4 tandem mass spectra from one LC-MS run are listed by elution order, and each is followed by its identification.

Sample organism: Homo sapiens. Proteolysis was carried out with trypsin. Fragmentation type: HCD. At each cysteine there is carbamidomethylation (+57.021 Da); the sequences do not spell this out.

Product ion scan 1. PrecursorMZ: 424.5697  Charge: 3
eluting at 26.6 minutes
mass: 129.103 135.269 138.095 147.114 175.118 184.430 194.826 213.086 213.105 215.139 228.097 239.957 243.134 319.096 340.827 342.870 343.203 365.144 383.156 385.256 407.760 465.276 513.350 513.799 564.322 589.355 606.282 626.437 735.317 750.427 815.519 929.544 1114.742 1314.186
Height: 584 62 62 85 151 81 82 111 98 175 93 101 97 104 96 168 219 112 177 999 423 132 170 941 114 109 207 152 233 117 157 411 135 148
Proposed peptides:
- GSTPDSTLKPLR (99%)
Peak labels: 385.26: y3 | 513.80: y9++ | 407.76: y7++ | 929.54: y8 | 215.14: TL internal | 513.35: y4 | 342.87: y9+++ | 626.44: y5 | 175.12: y1 | 465.28: y8++ | 564.32: y10++ | 213.09: PD internal | 228.10: b3-H2O

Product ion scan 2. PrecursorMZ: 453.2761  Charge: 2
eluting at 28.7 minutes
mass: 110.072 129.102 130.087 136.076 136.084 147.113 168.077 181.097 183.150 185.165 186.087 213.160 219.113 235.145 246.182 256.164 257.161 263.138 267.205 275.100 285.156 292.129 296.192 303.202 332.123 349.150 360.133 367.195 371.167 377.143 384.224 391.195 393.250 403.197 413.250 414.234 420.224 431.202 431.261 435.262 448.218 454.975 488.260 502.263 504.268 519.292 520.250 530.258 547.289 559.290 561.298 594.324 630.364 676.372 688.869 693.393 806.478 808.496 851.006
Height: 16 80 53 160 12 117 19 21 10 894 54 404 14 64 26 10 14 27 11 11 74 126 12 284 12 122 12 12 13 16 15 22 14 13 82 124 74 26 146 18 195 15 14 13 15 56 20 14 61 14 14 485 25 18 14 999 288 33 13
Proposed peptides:
- VLVYQGVK (99%)
Peak labels: 693.39: y6 | 185.17: a2 | 594.32: y5 | 213.16: b2 | 806.48: y7 | 303.20: y3 | 448.22: VYQG internal | 136.08: Y immonium | 431.26: y4 | 292.13: YQ internal | 414.23: y4-NH3 | 349.15: YQG internal | 147.11: y1 | 413.25: y4-H2O | 129.10: y1-H2O | 285.16: QGV internal | 235.15: VY-CO internal | 186.09: QG internal | 130.09: y1-NH3 | 263.14: VY internal | 246.18: y2 | 391.20: VYQ internal | 676.37: y6-NH3

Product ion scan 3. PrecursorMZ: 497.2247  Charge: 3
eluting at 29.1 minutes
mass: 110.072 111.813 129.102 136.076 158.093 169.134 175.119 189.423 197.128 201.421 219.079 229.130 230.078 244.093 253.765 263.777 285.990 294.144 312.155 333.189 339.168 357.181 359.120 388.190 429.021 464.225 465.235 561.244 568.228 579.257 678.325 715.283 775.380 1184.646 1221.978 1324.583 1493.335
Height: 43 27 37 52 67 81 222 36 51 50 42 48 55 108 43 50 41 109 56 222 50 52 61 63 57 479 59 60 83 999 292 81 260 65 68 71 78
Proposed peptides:
- ENINDEPVDMSAR (99%)
Peak labels: 579.26: y5 | 464.23: y4 | 678.33: y6 | 775.38: y7 | 175.12: y1 | 333.19: y3 | 244.09: b2 | 568.23: b5-H2O | 169.13: PV-CO internal | 715.28: b6 | 158.09: y1-NH3 | 388.19: y7++ | 359.12: NDE internal | 561.24: y5-H2O | 312.16: PVD internal | 230.08: ND internal | 357.18: b3 | 197.13: PV internal | 339.17: b3-H2O | 229.13: y2-NH3 | 219.08: MS internal

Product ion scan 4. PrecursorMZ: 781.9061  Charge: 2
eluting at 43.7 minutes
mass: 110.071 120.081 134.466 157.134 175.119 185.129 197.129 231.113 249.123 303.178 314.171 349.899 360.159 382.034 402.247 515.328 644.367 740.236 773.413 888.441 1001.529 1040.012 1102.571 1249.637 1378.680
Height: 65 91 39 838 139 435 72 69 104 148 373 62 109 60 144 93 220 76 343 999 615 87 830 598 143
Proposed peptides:
- AIEFTIDEELVQR (99%)
Peak labels: 888.44: y7 | 157.13: a2 | 1102.57: y9 | 1001.53: y8 | 1249.64: y10 | 185.13: b2 | 314.17: b3 | 773.41: y6 | 644.37: y5 | 303.18: y2 | 402.25: y3 | 1378.68: y11 | 175.12: y1 | 249.12: FT internal | 515.33: y4 | 120.08: F immonium | 231.11: FT-H2O internal